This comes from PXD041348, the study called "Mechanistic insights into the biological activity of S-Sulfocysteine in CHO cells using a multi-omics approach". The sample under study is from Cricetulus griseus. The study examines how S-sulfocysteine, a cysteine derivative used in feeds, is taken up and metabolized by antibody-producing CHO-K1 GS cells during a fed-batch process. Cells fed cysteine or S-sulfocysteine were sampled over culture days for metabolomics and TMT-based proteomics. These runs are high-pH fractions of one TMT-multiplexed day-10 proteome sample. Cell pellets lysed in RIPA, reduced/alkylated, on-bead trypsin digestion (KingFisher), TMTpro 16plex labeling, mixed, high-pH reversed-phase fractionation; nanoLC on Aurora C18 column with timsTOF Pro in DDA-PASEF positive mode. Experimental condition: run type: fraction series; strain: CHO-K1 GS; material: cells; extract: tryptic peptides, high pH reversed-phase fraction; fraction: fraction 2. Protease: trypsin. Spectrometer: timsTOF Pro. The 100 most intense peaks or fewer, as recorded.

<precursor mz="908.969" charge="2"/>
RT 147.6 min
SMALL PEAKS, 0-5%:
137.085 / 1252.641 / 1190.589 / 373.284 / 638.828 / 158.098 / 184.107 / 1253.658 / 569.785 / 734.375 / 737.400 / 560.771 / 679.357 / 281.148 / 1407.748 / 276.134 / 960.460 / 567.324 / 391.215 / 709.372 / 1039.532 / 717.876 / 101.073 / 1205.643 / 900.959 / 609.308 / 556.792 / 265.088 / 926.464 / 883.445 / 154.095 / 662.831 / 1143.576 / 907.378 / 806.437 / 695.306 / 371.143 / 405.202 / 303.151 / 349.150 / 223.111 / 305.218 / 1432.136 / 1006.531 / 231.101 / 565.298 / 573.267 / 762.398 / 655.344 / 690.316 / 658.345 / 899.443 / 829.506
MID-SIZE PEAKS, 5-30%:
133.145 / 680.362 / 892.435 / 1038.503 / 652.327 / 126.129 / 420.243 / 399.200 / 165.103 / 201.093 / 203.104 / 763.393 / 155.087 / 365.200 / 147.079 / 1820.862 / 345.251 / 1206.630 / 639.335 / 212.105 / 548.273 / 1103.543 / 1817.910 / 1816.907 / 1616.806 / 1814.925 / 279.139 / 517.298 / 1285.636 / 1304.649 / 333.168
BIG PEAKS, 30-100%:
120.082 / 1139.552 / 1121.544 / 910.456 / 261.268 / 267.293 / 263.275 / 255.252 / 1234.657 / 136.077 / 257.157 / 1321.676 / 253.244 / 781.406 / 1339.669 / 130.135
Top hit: [TMTpro]-DPYTEQTISLFQA
ID confidence: 99%
Theoretical neutral mass: 1815.9215 Da
Bond coverage: 8 of 12
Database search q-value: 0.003
Precursor neutral mass: 1815.923 Da
Cleavage: one end was not made by the enzyme
Order taken from the database: E5-Q6, L10-A13
Annotation: y_5 565.298; b_1 420.243; b_2 517.298; b_3 680.362; b_4 781.406; b_6 1038.503; b_7 1139.552; b_8 1252.641; b_9 1339.669; y_5-NH3 548.273; y_7-NH3 762.398; b_4-H2O 763.393; b_5-H2O 892.435; b_7-H2O 1121.544; b_9-H2O 1321.676; int FQ 276.134; Imm-F 120.082; Imm-Y 136.077; tag reporter 126.129; tag reporter 130.135; tag reporter 133.145